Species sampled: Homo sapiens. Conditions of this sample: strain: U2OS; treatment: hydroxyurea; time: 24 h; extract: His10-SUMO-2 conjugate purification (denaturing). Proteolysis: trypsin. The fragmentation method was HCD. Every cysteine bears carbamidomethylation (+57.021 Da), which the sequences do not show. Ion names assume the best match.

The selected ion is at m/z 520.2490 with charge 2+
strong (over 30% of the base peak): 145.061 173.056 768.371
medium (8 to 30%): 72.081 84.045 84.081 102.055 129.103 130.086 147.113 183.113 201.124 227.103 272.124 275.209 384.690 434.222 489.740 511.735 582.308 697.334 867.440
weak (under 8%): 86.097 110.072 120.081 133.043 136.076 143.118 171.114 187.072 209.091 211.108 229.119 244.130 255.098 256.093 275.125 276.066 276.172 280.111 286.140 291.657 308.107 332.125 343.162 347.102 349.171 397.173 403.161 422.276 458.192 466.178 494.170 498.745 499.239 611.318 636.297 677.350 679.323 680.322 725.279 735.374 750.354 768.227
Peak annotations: 72.081 [immonium V] | 84.045 [immonium E-H2O] | 84.081 [immonium K-NH3] | 102.055 [immonium E] | 120.081 [immonium F] | 129.103 [y1-H2O+] | 130.086 [y1-NH3+] | 133.043 [immonium C(cam)] | 143.118 [int VA-CO] | 145.061 [a1+] | 147.113 [y1+] | 171.114 [int VA] | 173.056 [b1+] | 187.072 [int AD] | 244.130 [a2+] | 272.124 [b2+] | 275.209 [y2+] | 276.066 [int DC] | 276.172 [int FK] | 280.111 [int CF-CO] | 286.140 [int VAD] | 291.657 [y4++] | 308.107 [int CF] | 343.162 [b3+] | 347.102 [int ADC] | 349.171 [y5++] | 384.690 [y6++] | 422.276 [y3+] | 434.222 [y7++] | 458.192 [b4+] | 494.170 [int ADCF] | 511.735 [parent-NH3++] | 582.308 [y4+] | 679.323 [y5-H2O+] | 697.334 [y5+] | 750.354 [y6-H2O+] | 768.371 [y6+] | 867.440 [y7+]
Proposed peptides:
#1 (+43.01)-EVADCFKK: almost certain, 99%
PTMs: carbamylation on the N-terminus | Formula: C44H70N12O15S | Precursor mass error: +2.9 ppm | Matched intensity: 79% | Bond coverage: 7 of 7 | Order not shown by the fragments: none